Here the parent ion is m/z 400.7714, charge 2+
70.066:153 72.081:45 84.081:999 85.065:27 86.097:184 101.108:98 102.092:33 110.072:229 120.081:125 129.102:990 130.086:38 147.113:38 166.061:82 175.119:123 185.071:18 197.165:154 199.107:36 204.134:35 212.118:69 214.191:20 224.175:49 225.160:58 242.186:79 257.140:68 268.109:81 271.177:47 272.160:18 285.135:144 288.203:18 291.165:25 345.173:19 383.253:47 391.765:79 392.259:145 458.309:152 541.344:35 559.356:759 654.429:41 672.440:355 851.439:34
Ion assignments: 84.08 is immonium K-NH3 | 86.10 is immonium L/I | 101.11 is a1 | 175.12 is y1 | 214.19 is a2 | 224.18 is b2-H2O | 225.16 is b2-NH3 | 242.19 is b2 | 271.18 is y2-NH3 | 272.16 is internal-LTG | 288.20 is y2 | 391.77 is p-H2O^2 | 392.26 is p-NH3^2 | 458.31 is y4 | 541.34 is y5-H2O | 559.36 is y5 | 654.43 is y6-H2O | 672.44 is y6
Candidate peptides:
  KLTGILR 0.98
Theoretical neutral mass: 799.5280 Da; Matched intensity: 57%; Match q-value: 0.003; Protein match: U6 snRNA-associated Sm-like protein LSm1 (LSM1, A0A8S8ZYC4); Residues: 64-70; Organism: Sordaria macrospora; Precursor neutral mass: 799.528 Da; Order taken from the database: G4-I5

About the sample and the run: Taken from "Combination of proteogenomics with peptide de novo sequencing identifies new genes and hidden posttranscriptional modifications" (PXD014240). Taxon: Sordaria macrospora. Experimental condition: strain: R19027 (wild type); genotype: wild type; genome: PRJNA391581; material: mycelium; time: 7 days; medium: BMM liquid medium; method: trypsin digestion, pH 8. The peptides come from proteins digested with trypsin.